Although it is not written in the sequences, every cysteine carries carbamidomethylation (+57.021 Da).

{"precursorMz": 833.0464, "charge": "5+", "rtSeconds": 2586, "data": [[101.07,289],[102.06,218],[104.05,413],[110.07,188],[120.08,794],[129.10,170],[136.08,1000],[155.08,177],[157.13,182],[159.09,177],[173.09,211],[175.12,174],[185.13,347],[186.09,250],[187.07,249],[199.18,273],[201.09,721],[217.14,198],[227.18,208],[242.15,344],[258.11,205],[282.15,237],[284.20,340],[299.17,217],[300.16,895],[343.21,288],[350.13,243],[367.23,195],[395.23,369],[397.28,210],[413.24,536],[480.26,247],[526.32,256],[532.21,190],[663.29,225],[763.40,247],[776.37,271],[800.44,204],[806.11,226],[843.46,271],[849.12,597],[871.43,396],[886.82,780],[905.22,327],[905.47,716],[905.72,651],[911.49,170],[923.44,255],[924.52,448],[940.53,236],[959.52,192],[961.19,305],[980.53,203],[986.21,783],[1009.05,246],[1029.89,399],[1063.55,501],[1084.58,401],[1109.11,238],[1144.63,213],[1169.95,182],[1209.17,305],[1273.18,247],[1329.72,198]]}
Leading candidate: EAVLIQAGEYMGQLLEQASLHFFVTARINETRDVLAK 90%
Molecular formula: C186H298N50O56S
Calculated monoisotopic mass: 4160.1728 Da
Observed mass: 4160.196 Da
Fragment annotation: 940.53 is y16++; 1009.05 is y17++ +H; 1109.11 is y19++ +SL; 1144.63 is y20++ +A; 806.11 is y21+++ +Q; 1273.18 is y22++ +E; 849.12 is y22+++; 1329.72 is y23++ +L; 886.82 is y23+++; 924.52 is y24+++ +L; 986.21 is y26+++ +GQ; 1029.89 is y27+++ +M; 1169.95 is y31+++; 201.09 is b2+ +EA; 300.16 is b3+ +V; 413.24 is b4+ +L; 526.32 is b5+ +I; 911.49 is b9+; 129.10 is y1-H2O+; 282.15 is b3-H2O+; 395.23 is b4-H2O+; 102.06 is a1+; 173.09 is a2+; 157.13 is internal-LA-CO; 185.13 is internal-LA; 186.09 is internal-GQ; 187.07 is internal-GE; 199.18 is internal-LI-CO; 227.18 is internal-LI; 242.15 is internal-IQ; 258.11 is internal-EQ; 284.20 is internal-AVL; 299.17 is internal-GQL; 350.13 is internal-GEY; 397.28 is internal-AVLI; 101.07 is immonium Q; 104.05 is immonium M; 110.07 is immonium H; 120.08 is immonium F; 136.08 is immonium Y

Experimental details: Sample origin: Homo sapiens. The sample: material: blood plasma. The proteins were cleaved with trypsin. The method of fragmentation was HCD.